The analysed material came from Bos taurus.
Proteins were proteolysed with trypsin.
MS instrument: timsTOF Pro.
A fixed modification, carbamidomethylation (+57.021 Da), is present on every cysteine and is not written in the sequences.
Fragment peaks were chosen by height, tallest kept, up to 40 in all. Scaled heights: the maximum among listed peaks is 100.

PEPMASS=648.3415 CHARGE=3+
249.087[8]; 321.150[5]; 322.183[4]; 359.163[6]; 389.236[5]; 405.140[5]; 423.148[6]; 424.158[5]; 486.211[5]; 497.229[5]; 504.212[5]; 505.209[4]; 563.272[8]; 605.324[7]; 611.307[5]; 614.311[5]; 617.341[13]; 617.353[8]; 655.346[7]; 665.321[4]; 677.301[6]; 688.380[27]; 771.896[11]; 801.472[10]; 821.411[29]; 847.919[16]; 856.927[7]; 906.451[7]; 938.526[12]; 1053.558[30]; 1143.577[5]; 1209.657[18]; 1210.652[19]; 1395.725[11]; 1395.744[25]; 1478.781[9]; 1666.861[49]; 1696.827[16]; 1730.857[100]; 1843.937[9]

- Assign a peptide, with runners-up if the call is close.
  VISTM(+15.99)SVGVDHLALDEIK
Match confidence: 99%
Alternative assignments: none found

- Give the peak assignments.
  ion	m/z
y3	389.236
y5	617.353
y6	688.380
y7	801.472
y8	938.526
y9	1053.558
y11	1209.657
y11^2+	605.324
y13	1395.744
y14^2+	771.896
y16	1730.857
y17	1843.937
y14-CH4SO	1478.781
y16-CH4SO	1666.861
y16-H2O^2+	856.927
y11 13C	1210.652